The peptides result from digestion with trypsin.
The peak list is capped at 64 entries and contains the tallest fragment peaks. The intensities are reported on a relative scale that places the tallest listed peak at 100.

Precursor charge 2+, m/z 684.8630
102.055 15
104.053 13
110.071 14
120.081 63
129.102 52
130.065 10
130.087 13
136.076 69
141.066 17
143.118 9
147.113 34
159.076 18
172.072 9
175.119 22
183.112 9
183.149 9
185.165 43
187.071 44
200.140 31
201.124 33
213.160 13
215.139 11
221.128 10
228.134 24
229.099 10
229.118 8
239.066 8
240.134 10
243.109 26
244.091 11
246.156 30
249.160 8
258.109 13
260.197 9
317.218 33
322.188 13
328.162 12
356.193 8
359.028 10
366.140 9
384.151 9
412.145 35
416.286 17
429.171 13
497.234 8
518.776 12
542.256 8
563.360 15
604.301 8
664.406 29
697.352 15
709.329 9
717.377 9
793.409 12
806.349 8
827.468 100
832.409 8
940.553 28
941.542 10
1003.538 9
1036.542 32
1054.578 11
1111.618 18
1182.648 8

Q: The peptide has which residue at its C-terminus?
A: Residue: lysine (K).

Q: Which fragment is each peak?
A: 120.081 [Imm-F], 129.102 [y1-H2O+], 130.087 [y1-NH3+], 136.076 [Imm-Y], 147.113 [y1+], 159.076 [a2+], 172.072 [int GN], 187.071 [b2+], 200.140 [int NI-CO], 228.134 [int NI], 243.109 [int AGN], 244.091 [int DAG], 258.109 [b3+], 260.197 [y2+], 317.218 [y3+], 356.193 [int AGNI], 412.145 [b5-NH3+], 416.286 [y4+], 429.171 [b5+], 542.256 [b6+], 563.360 [y5+], 664.406 [y6+], 827.468 [y7+], 940.553 [y8+], 1054.578 [y9+], 1111.618 [y10+], 1182.648 [y11+]

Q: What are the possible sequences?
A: ADAGNIYTFVGLK
Assignment confidence: confident